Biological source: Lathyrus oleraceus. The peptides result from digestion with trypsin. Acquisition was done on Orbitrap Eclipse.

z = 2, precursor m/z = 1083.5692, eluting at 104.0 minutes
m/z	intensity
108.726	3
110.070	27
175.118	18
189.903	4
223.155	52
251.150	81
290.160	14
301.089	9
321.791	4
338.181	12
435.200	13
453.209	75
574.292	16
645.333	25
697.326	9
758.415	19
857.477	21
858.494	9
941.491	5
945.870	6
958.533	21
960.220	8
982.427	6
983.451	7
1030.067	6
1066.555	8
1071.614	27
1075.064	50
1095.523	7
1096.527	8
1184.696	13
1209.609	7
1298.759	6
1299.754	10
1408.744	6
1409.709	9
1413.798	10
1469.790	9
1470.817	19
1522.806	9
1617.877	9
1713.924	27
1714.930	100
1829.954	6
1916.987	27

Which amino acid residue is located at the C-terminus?
Arginine, symbol R.

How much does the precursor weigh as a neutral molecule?
Mass (neutral) 2165.124 Da, computed as (m/z − 1.00728) × 2.

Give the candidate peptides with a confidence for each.
HLSDPFGNNLLTVIAGNVER
How sure: 0.99

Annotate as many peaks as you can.
251.150 b(2), 453.209 b(4), 223.155 a(2), 1075.064 precursor-NH3^2+, 1071.614 y(10), 110.070 imm. H, 1713.924 y(16), 645.333 y(6), 958.533 y(9), 857.477 y(8), 758.415 y(7), 175.118 y(1), 574.292 y(5), 1184.696 y(11), 435.200 b(4)-H2O, 338.181 b(3), 1469.790 y(14), 697.326 b(6), 1096.527 b(10) isotope, 1095.523 b(10), 1298.759 y(12), 982.427 b(9), 941.491 y(9)-NH3

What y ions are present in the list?
y1, y5, y6, y7, y8, y9, y10, y11, y12, y14 and y16.